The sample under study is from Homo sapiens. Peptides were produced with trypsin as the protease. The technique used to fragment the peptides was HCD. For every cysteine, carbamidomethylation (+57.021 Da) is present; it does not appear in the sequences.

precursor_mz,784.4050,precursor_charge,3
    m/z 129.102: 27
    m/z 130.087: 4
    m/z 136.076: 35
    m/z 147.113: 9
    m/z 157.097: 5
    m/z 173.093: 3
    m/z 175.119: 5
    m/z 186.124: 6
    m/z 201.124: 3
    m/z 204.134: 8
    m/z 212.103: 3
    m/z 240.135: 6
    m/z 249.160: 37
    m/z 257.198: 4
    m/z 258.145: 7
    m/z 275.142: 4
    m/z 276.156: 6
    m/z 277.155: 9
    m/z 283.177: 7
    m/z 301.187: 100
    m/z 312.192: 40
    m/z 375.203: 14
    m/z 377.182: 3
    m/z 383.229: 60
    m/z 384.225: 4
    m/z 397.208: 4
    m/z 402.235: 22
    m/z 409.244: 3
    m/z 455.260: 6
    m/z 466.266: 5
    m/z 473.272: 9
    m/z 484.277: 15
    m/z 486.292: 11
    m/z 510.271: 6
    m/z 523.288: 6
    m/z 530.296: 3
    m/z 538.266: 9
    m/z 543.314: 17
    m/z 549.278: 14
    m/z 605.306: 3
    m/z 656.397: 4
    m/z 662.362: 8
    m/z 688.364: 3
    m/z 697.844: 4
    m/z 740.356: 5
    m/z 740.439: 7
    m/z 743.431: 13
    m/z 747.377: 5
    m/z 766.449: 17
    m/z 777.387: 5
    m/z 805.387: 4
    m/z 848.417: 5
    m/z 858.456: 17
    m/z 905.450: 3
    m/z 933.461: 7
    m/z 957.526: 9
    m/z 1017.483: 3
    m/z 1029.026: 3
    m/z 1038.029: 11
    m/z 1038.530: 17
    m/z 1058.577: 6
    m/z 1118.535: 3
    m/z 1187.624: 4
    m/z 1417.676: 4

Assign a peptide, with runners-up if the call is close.
YLSGEKKKDDETVDSLGPLEK (0.99)

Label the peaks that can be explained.
129.102: y1-H2O; 130.087: y1-NH3; 136.076: Imm-Y; 147.113: y1; 249.160: a2; 258.145: y2-H2O; 276.156: y2; 277.155: b2; 397.208: int. GPLE; 486.292: y4; 543.314: y5; 656.397: y6; 697.844: b12^2; 743.431: y7; 747.377: b13^2; 858.456: y8; 933.461: b17^2; 957.526: y9; 1029.026: y19-H2O^2; 1038.029: y19^2; 1038.530: b19^2; 1058.577: y10; 1187.624: y11; 1417.676: y13

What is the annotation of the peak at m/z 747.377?
Ion: b13^2. m/z: 747.377. Corresponds to the first 13 residues (YLSGEKKKDDETV), charge 2+.

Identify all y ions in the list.
y1, y2, y4, y5, y6, y7, y8, y9, y10, y11, y13 and y19.

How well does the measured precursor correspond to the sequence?
theoretical_mz=784.4041; error=+1.2 ppm.

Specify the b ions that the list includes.
b2, b12, b13, b17 and b19.